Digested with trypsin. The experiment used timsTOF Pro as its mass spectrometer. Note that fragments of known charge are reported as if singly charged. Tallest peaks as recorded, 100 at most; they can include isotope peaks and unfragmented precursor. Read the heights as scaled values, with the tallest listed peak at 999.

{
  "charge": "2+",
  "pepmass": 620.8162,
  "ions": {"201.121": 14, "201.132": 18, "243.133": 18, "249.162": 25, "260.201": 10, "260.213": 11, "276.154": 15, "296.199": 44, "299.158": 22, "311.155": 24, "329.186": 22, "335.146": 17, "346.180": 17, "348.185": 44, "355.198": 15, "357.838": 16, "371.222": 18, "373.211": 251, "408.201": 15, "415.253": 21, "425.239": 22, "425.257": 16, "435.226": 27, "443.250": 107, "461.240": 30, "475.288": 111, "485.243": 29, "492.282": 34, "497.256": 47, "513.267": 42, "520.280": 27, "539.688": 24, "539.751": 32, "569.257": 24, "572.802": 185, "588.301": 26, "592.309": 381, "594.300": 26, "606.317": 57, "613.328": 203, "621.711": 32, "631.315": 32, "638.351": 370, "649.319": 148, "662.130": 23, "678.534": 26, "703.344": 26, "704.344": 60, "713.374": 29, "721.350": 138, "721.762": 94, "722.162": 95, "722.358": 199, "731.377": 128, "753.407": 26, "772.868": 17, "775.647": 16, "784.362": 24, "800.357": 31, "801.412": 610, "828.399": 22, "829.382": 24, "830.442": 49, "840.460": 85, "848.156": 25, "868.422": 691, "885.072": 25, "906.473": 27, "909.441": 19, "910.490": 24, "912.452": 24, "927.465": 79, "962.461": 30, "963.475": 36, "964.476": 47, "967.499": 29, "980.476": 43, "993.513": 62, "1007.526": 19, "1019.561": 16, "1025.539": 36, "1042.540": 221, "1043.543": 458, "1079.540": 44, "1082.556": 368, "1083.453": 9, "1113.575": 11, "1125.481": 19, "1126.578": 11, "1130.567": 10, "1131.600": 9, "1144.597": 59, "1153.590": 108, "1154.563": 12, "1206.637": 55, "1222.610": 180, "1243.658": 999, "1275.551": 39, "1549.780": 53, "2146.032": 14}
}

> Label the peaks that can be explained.
y3+ 348.185
y5+ 592.309
y6+ 721.350
y7+ 868.422
y8+ 1082.556
y9+ 1153.590
b3+ 373.211
b4+ 520.280
b5+ 649.319
b8+ 980.476
y6-H2O+ 703.344
b3-H2O+ 355.198
b5-H2O+ 631.315
b8-H2O+ 962.461
a4+ 492.282
internal-K(+86.04)FEP 588.301

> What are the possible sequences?
#1 SAK(+86.04)FEPFSNK (strong)

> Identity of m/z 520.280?
You are looking at b4+ at m/z 520.280, which corresponds to the first 4 residues (SAKF), charge 1+.

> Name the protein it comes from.
Calreticulin (Calr, P14211), residues 78 to 87.